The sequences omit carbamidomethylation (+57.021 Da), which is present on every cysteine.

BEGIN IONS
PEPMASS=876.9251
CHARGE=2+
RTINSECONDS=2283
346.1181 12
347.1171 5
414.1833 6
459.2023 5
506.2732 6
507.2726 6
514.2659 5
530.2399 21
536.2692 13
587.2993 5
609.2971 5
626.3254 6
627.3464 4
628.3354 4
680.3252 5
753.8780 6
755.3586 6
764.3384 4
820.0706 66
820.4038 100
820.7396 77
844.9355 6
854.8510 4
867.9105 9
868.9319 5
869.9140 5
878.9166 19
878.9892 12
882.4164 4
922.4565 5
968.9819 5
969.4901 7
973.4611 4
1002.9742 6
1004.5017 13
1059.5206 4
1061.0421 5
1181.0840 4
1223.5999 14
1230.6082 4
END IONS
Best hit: CNAIAPGFIETEMTAK, strong
Calculated mass: 1751.8222 Da
Error: +7.6 ppm
Intensity explained: 14%
Bonds covered: 5 of 15
Measured neutral mass: 1751.836 Da
Order taken from the database: C1-A3, P6-F8, I9-E10, T11-K16
Ions assigned: 680.3252: y6; 922.4565: y8 +IE; 1223.5999: y11 +PGF; 346.1181: b3 +CNA; 459.2023: b4 +I; 530.2399: b5 +A; 867.9105: precursor-H2O++

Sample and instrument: Material from Flavobacterium sp. F52 was analysed. Sample details: material: whole cells; medium: minimal A medium with glucose. Peptides were generated by digestion with trypsin. What were the spectra measured on? Orbitrap Fusion.